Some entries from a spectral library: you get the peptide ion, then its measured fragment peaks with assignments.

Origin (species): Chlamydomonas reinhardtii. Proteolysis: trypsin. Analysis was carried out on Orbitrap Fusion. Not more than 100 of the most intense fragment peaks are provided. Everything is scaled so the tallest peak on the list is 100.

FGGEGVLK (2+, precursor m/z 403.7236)
102.74 3
113.07 3
116.42 3
120.06 8
120.08 85 (imm F)
128.08 9
129.02 7
129.10 33 (y1-18)
130.09 37 (y1-17)
132.08 23
136.08 30
147.11 6
147.11 100 (y1)
147.13 6
173.48 7
175.12 8
177.10 7 (a2)
182.57 6
185.13 6
187.09 46 (b2-18)
201.12 7
205.10 6 (b2)
214.16 5
223.06 11
226.25 6
230.13 56
232.87 6
234.17 6
240.03 6
243.80 6
245.62 5
249.46 6
250.04 6
255.45 5
258.12 66
260.20 14 (y2)
274.52 5
278.77 6
281.14 6
287.58 6
297.08 6
299.06 14
316.17 6
320.91 6
324.28 6
333.19 48
336.61 7
343.86 5
345.49 7
354.34 6
365.53 5
369.96 6
372.19 7
373.41 6
384.07 6
386.29 6
389.71 6
416.29 9 (y4)
433.43 6
447.60 6
448.14 6
453.87 6
464.84 6
465.07 6
473.23 7
474.45 6
477.14 6
480.11 7
496.12 6
519.30 6
528.98 6
554.80 6
602.35 9 (y6)
602.48 6
606.57 6
615.91 6
655.25 7
658.52 6
659.22 7
659.37 42 (y7)
714.18 6
716.65 6
737.40 6
771.79 6
771.84 6
792.18 6
How sure: fairly confident

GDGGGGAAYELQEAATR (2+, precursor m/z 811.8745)
143.54 10
152.06 10
173.49 39
184.90 10
207.79 10
221.14 9
229.09 10 (GGGG internal)
232.07 9
236.70 9
241.00 9
257.63 10
262.96 10
272.92 10
276.17 11 (y2)
281.09 13
300.13 11
303.28 8
338.67 10
347.20 16 (y3)
349.29 8
369.56 10
386.19 10
413.02 12
418.24 23 (y4)
454.17 22 (b7-18)
472.75 10
518.90 10
525.20 27 (b8-18)
529.17 10
547.28 18 (y5)
554.51 10
577.25 10
585.23 9
586.71 10
595.26 11
612.23 9
615.41 9
615.81 11
620.60 9
626.04 11
660.17 10
672.16 10
675.34 22 (y6)
683.21 11
689.16 10
692.98 12
693.27 10
710.36 10
720.97 9
734.33 9
738.69 10
761.51 9
788.43 40 (y7)
796.42 10
800.17 10
808.14 12
820.90 9
917.47 59 (y8)
938.69 9
962.19 10
964.39 9
1065.71 10
1080.53 100 (y9)
1091.82 10
1108.75 9
1120.52 10
1141.23 10
1147.82 10
1151.57 66 (y10)
1161.48 9
1164.93 10
1193.52 11
1223.59 10
1226.37 10
1279.62 14 (y12)
1289.70 9
1308.29 10
1308.46 12
1323.89 9
1337.00 10
1339.29 10
1349.26 11
1361.30 11
1364.68 11
1395.53 11
1400.55 9
1401.18 10
1435.54 10
1440.74 9
1442.48 9
1467.06 10
1477.19 9
1493.64 9
1510.89 9
1551.11 9
1592.33 10
1604.63 11
1622.92 10
1630.12 10
How sure: confident